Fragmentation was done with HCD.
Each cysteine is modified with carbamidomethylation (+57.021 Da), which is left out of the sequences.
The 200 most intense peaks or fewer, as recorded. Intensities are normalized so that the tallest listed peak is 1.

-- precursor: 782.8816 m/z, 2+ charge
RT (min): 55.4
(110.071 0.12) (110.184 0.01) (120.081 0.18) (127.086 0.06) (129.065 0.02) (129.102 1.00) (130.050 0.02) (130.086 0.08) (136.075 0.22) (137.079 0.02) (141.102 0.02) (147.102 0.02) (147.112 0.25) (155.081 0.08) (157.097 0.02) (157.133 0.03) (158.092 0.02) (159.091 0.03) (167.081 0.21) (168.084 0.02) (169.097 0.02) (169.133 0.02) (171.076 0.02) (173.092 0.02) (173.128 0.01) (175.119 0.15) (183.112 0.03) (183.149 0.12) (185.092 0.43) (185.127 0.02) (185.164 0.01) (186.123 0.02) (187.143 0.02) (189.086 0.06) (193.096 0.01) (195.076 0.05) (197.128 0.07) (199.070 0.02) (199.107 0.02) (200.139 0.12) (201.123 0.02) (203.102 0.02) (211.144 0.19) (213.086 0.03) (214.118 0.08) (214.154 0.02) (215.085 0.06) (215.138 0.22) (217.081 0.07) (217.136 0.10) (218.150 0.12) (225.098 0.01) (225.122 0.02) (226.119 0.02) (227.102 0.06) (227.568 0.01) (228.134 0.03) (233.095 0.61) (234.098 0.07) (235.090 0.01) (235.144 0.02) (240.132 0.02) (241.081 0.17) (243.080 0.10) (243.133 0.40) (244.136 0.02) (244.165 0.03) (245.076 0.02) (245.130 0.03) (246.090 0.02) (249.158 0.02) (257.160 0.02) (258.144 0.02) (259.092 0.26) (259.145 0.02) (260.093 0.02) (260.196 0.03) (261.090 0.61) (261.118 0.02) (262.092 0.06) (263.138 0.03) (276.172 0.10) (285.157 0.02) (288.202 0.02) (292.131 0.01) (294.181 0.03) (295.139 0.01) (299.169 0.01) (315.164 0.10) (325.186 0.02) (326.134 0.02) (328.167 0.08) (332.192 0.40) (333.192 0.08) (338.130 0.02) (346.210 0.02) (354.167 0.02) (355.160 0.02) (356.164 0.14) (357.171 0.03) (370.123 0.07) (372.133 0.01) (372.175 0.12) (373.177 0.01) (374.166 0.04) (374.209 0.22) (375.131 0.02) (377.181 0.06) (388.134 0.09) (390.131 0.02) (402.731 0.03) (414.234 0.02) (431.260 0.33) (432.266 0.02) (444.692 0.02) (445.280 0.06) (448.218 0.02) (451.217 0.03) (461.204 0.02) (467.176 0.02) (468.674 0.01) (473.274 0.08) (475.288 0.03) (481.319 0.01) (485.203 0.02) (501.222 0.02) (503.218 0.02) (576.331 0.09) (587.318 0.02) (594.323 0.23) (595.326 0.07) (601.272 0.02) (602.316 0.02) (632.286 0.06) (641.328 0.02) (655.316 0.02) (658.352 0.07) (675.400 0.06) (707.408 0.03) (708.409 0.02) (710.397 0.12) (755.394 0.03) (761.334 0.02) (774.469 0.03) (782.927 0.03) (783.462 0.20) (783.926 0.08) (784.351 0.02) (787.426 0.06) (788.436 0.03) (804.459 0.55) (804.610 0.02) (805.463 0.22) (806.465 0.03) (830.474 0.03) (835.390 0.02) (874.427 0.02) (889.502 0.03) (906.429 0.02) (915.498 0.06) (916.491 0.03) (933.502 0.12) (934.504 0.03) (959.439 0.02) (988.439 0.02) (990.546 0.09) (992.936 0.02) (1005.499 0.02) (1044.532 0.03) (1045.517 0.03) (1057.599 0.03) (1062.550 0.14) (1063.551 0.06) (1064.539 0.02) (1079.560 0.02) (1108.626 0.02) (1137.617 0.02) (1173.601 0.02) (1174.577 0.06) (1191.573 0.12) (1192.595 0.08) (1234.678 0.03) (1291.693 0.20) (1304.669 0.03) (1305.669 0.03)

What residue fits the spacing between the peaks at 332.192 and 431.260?
The residue matching the gap of 99.068 is valine (V), residue mass 99.068.

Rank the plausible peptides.
EMLEEEPLYVNAK, almost certain, 99%

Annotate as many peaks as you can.
y1-H2O 129.102; b2 261.090; a2 233.095; y7 804.459; y3 332.192; y4 431.260; y1 147.112; y5 594.323; int PLY 374.209; imm(Y) 136.075; y7 isotope 805.463; b3-H2O 356.164; y9 1062.550; int LEE 372.175; y8 933.502; y2-H2O 200.139; y2 218.150; y3-NH3 315.164; b2-H2O 243.080; int EEE 388.134; int PLYV 473.274; y1-NH3 130.086; y3 isotope 333.192; a2 isotope 234.098; int EEE-H2O 370.123; int PLYVNA 658.352; y5 isotope 595.326; y7-NH3 787.426; b2 isotope 262.092; y9 isotope 1063.551; int YVN 377.181; y8-H2O 915.498; y11 1304.669; y7 2nd isotope 806.465; y8 isotope 934.504; y9-H2O 1044.532; y6 707.408; y7++ 402.731; b3-H2O isotope 357.171; y9-NH3 1045.517; y11 isotope 1305.669; y7-NH3 isotope 788.436; y2-NH3 201.123; b4-H2O 485.203; int PLYVN 587.318; int YVNA 448.218; int LEE-H2O 354.167; y4 isotope 432.266; y4-NH3 414.234; y6 isotope 708.409; b4 503.218; int VNA 285.157; imm(Y) isotope 137.079; int LEE isotope 373.177